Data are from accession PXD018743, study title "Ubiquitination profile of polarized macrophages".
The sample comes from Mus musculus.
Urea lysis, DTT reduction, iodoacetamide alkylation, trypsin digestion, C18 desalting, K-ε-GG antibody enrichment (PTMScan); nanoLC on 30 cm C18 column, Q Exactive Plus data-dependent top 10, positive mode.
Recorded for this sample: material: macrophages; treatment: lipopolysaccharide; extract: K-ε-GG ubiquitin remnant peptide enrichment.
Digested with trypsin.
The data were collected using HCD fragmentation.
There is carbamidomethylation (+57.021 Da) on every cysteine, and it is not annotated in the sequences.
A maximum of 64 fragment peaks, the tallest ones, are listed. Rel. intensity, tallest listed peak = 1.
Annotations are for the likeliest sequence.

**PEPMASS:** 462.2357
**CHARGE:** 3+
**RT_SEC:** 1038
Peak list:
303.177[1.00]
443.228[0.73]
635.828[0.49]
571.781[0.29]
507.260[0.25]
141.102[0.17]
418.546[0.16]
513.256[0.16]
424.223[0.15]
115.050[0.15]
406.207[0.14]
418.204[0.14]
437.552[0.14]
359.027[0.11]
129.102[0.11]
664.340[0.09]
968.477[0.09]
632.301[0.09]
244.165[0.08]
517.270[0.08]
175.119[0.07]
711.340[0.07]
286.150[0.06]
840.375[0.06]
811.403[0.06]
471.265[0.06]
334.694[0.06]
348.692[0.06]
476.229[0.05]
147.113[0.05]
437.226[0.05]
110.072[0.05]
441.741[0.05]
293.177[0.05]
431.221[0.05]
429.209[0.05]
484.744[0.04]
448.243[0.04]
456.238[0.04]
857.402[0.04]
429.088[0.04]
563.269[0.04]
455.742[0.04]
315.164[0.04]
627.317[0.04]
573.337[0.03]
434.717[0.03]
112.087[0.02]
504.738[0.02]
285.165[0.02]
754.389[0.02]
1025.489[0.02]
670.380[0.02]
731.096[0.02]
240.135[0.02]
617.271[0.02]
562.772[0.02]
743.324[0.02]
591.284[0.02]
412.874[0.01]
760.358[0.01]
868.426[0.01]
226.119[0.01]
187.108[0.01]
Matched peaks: 175.119 is y1, 303.177 is y2, 418.204 is y3, 517.270 is y4, 632.301 is y5, 760.358 is y6, 857.402 is y7, 429.209 is y7²⁺, 507.260 is y8²⁺, 571.781 is y9²⁺, 868.426 is b6, 434.717 is b6²⁺, 285.165 is y2-H2O, 286.150 is y2-NH3, 743.324 is y6-NH3, 562.772 is y9-H2O²⁺, 563.269 is y9-NH3²⁺, 112.087 is immonium R-NH3
Candidate sequences:
1) K[+114.0429]ERPQDVDQR (99%)
Calculated mass: 1383.6855 Da
Bonds covered: 9 of 9